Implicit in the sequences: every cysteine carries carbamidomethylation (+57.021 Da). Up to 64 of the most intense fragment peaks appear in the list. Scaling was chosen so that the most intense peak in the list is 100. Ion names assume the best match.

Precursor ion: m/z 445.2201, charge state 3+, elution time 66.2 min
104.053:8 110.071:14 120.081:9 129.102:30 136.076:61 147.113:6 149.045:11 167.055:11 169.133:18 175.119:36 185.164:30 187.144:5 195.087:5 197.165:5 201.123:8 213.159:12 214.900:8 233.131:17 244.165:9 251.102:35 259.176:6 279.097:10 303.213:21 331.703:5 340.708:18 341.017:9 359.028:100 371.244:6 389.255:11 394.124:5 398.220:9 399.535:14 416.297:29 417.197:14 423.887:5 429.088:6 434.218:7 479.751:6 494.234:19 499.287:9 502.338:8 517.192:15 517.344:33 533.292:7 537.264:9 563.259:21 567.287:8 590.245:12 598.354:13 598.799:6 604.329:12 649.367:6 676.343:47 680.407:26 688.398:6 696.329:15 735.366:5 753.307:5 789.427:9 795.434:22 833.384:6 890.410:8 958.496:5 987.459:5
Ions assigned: {"y1 +R": 175.119, "y2 +K": 303.213, "y3 +I": 416.297, "y4 +T": 517.344, "y4^2+": 259.176, "y5 +Y": 680.407, "y5^2+": 340.708, "y6 +D": 795.434, "y6^2+": 398.220, "y7 +Y": 958.496, "y7^2+": 479.751, "y8^2+ +D": 537.264, "y5-H2O^2+": 331.703, "b5-CH4SO": 590.245, "b6-CH4SO": 753.307, "a2": 233.131, "p-CH4SO^3+": 423.887, "DYD internal": 394.124, "imm M": 104.053, "imm Y": 136.076}
What it could be:
1. M(ox)LDYDYTIKR | confident, 99%
Mods: oxidation on M1; Molecular formula: C59H92N14O19S; Monoisotopic mass: 1332.6384 Da; Error: +0.1 ppm; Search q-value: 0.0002; Measured neutral mass: 1332.638 Da; Residues whose order the peaks leave open: M1-L2

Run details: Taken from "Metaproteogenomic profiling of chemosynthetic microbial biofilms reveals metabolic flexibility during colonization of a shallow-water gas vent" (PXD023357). Sample details: organism: microbial mat metagenome (Epsilon- and Gammaproteobacteria); material: filamentous microbial biofilm; setting: shallow-water marine gas vent, about 3 m depth; extract: total protein, Laemmli buffer and urea, in-gel trypsin digest; method: label-free nanoLC-MS/MS, C18, Q Exactive HF, data-dependent acquisition. The protease used was trypsin.